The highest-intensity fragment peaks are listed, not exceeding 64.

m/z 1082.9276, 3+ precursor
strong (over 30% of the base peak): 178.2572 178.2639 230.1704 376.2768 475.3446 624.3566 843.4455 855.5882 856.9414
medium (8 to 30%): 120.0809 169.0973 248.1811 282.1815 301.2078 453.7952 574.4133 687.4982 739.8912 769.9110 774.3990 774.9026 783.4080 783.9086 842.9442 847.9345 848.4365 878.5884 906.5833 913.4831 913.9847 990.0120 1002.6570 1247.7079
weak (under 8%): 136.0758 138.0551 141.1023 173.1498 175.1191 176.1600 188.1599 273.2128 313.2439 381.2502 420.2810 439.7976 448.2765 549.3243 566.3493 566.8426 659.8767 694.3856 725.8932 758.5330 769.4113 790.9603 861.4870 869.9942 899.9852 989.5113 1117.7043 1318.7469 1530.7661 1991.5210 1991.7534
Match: (+229.16)-AFTK(+229.16)PEDAC(+57.02)SFIM(+15.99)SANFPALVVK(+229.16) 0.99
Mods: a TMT 6/10/11-plex tag on the N-terminus, a TMT 6/10/11-plex tag on K4, carbamidomethylation on C9, oxidation on M13 and a TMT 6/10/11-plex tag on K23
Molecular formula: C140[13C]12H239N30[15N]3O40S2
Calculated monoisotopic mass: 3245.7437 Da
Residues whose order the peaks leave open: P5-E6, M13-N16
Marked peaks: [(120.0809, "imm F"), (141.1023, "int PA-CO"), (169.0973, "int PA"), (230.1704, "whole tag"), (273.2128, "a1"), (282.1815, "int PAL"), (301.2078, "b1"), (376.2768, "y1"), (381.2502, "int PALV"), (420.2810, "a2"), (448.2765, "b2"), (453.7952, "b4++"), (475.3446, "y2"), (549.3243, "b3"), (566.8426, "b6++"), (574.4133, "y3"), (624.3566, "b7++"), (659.8767, "b8++"), (687.4982, "y4"), (739.8912, "b9++"), (758.5330, "y5"), (774.3990, "b10-H2O++"), (774.9026, "b10-H2O++ iso1"), (783.4080, "b10++"), (783.9086, "b10++ iso1"), (847.9345, "b11-H2O++"), (848.4365, "b11-H2O++ iso1"), (855.5882, "y6"), (856.9414, "b11++"), (878.5884, "a4"), (906.5833, "b4"), (913.4831, "b12++"), (913.9847, "b12++ iso1"), (1002.6570, "y7"), (1247.7079, "b7"), (1318.7469, "b8")]

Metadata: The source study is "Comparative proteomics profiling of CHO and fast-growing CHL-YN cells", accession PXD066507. The sample under study is from Cricetulus griseus. The sample: tmt channels: CHO-K1-IgG cells, CHL-YN-IgG cells, lung tissue (triplicates); fraction: 24. Protease: trypsin. The mass spectrometer used was Orbitrap Fusion Lumos, with HCD as the fragmentation method.